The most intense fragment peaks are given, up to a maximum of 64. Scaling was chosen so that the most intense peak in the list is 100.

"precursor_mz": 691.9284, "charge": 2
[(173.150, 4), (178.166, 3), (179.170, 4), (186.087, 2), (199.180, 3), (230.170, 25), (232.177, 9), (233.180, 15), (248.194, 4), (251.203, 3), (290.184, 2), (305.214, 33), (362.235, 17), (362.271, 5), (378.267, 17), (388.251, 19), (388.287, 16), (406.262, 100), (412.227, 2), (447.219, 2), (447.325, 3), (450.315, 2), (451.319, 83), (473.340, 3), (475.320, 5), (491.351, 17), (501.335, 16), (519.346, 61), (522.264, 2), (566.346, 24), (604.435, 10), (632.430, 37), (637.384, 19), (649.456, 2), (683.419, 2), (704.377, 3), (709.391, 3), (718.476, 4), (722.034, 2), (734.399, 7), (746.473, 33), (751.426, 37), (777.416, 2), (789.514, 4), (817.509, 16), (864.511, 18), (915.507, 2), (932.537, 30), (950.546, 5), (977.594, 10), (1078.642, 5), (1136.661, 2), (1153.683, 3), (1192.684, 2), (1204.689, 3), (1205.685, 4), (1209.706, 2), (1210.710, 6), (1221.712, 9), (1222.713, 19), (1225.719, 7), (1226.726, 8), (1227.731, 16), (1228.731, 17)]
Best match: (tmtpro)-TIINADK(tmtpro)
Confidence in the match: 99%
Competing matches: none
PTMs: a TMTpro tag on the N-terminus and a TMTpro tag on K7
Monoisotopic mass: 1381.8426 Da
Mass error: -0.3 ppm
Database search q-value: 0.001
Measured neutral mass: 1381.842 Da
Assigned peaks:
[(173.150, 4) "?", (178.166, 3) "?", (179.170, 4) "?", (186.087, 2) "internal NA", (199.180, 3) "?", (230.170, 25) "?", (232.177, 9) "?", (233.180, 15) "?", (248.194, 4) "?", (251.203, 3) "?", (290.184, 2) "?", (305.214, 33) "cleaved tag", (362.235, 17) "?", (362.271, 5) "?", (378.267, 17) "a1", (388.251, 19) "?", (388.287, 16) "?", (406.262, 100) "b1", (412.227, 2) "?", (447.219, 2) "?", (447.325, 3) "?", (450.315, 2) "?", (451.319, 83) "y1", (473.340, 3) "?", (475.320, 5) "?", (491.351, 17) "a2", (501.335, 16) "b2-H2O", (519.346, 61) "b2", (522.264, 2) "?", (566.346, 24) "y2", (604.435, 10) "a3", (632.430, 37) "b3", (637.384, 19) "y3", (649.456, 2) "?", (683.419, 2) "prec-NH3²⁺", (704.377, 3) "?", (709.391, 3) "?", (718.476, 4) "a4", (722.034, 2) "?", (734.399, 7) "y4-NH3", (746.473, 33) "b4", (751.426, 37) "y4", (777.416, 2) "?", (789.514, 4) "a5", (817.509, 16) "b5", (864.511, 18) "y5", (915.507, 2) "b6-NH3", (932.537, 30) "b6", (950.546, 5) "?", (977.594, 10) "y6", (1078.642, 5) "?", (1136.661, 2) "?", (1153.683, 3) "?", (1192.684, 2) "?", (1204.689, 3) "?", (1205.685, 4) "?", (1209.706, 2) "?", (1210.710, 6) "?", (1221.712, 9) "?", (1222.713, 19) "?", (1225.719, 7) "?", (1226.726, 8) "?", (1227.731, 16) "?", (1228.731, 17) "?"]

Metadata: Species of origin: Rattus norvegicus. Digestion: trypsin. Recorded with HCD fragmentation (instrument: Orbitrap Fusion).